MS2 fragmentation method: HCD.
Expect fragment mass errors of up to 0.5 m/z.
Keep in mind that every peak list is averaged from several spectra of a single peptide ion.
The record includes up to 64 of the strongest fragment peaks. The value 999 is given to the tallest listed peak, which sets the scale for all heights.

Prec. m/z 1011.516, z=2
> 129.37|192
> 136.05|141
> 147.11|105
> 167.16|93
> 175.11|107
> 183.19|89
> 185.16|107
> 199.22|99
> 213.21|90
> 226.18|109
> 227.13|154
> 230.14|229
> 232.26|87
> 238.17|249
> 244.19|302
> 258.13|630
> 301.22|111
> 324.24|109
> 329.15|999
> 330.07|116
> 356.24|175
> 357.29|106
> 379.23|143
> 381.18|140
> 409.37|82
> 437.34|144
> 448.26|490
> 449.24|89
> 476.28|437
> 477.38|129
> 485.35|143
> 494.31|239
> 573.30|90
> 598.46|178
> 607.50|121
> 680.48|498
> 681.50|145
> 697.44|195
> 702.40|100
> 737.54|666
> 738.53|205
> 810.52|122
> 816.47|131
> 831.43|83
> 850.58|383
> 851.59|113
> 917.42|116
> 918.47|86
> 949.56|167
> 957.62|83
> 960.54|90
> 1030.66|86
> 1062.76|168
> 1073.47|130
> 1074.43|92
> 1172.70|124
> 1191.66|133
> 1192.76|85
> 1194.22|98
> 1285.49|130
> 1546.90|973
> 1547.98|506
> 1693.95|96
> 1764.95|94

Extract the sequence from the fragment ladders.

Taking the precursor at m/z 1011.516 with its charge of 2+, we get a neutral mass of 2021.017 Da.

Here is the y series, read from the C-terminus and starting from water plus a proton (19.018):
y1 147.11: +128.09 = K/Q
y2 244.19: +97.08 = P
y3 357.29: +113.10 = L/I
y ion 680.48: +323.19 = a gap that fits H + W (order open)
y ion 737.54: +57.06 = G
y ion 850.58: +113.04 = L/I
y ion 949.56: +98.98 = V
y ion 1062.76: +113.20 = L/I
y ion 1191.66: +128.90 = E
y ion 1546.90: +355.24 = a stretch that the mass alone does not identify
y ion 1693.95: +147.05 = F
y ion 1764.95: +71.00 = A
Gap from the last y ion to MH+: 257.07 = a gap that fits A + W, or E + K/Q, or R + T (order open)

The b series goes from the N-terminus, and its starting value is a proton (1.007):
b2 258.13: +257.12 = a gap that fits A + W, or E + K/Q, or R + T (order open)
b3 329.15: +71.02 = A
b4 476.28: +147.13 = F
b5 573.30: +97.02 = P
b6 702.40: +129.10 = E
b7 831.43: +129.03 = E
b8 960.54: +129.11 = E
b9 1073.47: +112.93 = L/I
b10 1172.70: +99.23 = V

Together the steps give [257.12]AFPEEELVLG[323.19]LP(K/Q), with each open stretch written as its mass. L stands for leucine or isoleucine, which have the same mass.

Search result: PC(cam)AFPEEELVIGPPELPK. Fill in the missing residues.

257.12 Da is PC(cam), whose residues add up to 257.083.
323.19 Da is PPE, whose residues add up to 323.148.
Peptide mass: 2021.018 Da (calculated).

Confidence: confident, 99%
Fragment matches: 147.11: y1 | 226.18: y2-H2O | 227.13: y2-NH3 | 230.14: a2 | 244.19: y2 | 258.13: b2 | 301.22: a3 | 329.15: b3 | 357.29: y3 | 448.26: a4 | 476.28: b4 | 477.38: b4 iso1 | 573.30: b5 | 680.48: y6 | 681.50: y6 iso1 | 702.40: b6 | 737.54: y7 | 738.53: y7 iso1 | 831.43: b7 | 850.58: y8 | 851.59: y8 iso1 | 949.56: y9 | 960.54: b8 | 1062.76: y10 | 1073.47: b9 | 1074.43: b9 iso1 | 1172.70: b10 | 1191.66: y11 | 1192.76: y11 iso1 | 1546.90: y14 | 1547.98: y14 iso1 | 1693.95: y15 | 1764.95: y16